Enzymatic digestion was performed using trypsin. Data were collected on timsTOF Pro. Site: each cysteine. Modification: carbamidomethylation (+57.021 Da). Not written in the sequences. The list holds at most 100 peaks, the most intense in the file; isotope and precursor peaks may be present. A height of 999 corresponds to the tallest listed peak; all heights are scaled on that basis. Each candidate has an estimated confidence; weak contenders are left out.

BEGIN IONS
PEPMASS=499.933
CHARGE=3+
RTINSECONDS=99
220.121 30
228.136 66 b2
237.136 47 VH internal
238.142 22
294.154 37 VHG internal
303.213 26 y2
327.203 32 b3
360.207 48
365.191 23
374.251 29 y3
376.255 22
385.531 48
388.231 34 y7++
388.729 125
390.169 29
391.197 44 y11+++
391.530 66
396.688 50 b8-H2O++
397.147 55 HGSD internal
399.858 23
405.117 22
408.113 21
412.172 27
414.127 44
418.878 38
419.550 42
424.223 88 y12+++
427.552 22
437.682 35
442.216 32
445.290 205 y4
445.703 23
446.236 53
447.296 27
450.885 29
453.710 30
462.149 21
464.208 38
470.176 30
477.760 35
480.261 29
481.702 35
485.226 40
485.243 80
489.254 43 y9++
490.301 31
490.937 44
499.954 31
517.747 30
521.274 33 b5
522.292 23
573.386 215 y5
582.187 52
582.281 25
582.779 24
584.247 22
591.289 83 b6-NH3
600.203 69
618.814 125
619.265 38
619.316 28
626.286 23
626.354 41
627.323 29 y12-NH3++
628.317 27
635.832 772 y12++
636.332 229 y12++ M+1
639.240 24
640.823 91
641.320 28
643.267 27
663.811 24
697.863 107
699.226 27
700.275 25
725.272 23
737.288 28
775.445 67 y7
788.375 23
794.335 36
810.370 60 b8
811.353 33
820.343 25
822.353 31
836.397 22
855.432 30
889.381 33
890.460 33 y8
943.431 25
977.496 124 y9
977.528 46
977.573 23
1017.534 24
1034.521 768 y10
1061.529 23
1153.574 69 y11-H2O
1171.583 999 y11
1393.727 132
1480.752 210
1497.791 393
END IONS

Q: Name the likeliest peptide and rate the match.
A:
1. NIVHGSDSDKAAKR - near certain